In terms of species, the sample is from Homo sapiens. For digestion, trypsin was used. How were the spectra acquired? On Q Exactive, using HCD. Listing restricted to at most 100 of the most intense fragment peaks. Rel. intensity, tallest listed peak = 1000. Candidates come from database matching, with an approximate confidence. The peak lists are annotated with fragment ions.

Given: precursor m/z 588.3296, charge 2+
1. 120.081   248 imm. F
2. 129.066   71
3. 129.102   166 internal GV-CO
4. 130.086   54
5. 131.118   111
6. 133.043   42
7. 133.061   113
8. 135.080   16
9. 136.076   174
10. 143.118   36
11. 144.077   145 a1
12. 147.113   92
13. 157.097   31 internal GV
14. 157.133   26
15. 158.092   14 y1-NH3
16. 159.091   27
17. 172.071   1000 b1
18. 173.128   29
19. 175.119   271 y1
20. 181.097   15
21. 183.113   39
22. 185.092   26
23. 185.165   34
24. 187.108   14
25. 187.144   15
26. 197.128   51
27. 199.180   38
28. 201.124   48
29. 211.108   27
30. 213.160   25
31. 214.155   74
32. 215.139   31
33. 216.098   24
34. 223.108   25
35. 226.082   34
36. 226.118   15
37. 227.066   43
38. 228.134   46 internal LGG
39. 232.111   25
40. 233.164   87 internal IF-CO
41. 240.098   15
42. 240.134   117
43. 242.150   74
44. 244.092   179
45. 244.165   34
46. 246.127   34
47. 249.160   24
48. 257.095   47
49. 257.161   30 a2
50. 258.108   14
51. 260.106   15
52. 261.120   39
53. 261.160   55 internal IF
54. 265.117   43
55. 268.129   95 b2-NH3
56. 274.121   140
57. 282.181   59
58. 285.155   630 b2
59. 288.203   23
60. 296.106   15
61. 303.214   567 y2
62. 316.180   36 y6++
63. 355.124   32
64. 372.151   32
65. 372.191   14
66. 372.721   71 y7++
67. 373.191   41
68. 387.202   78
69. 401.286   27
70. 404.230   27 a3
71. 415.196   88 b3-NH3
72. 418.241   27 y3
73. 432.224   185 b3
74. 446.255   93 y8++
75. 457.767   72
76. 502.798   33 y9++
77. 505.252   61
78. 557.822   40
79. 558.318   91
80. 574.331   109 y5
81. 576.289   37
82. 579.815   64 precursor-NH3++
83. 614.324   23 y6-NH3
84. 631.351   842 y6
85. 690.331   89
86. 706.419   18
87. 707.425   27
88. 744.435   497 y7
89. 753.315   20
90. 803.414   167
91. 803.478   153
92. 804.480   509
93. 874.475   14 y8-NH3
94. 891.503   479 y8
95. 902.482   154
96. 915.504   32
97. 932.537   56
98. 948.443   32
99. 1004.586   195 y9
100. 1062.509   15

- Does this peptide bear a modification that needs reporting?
  Yes, modified as follows: carbamylation on the N-terminus.

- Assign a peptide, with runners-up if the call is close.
  (+43.01)-QIFLGGVDKR, probability 0.90

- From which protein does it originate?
  ADP/ATP translocase 2 (SLC25A5, P05141), residues 97 to 106.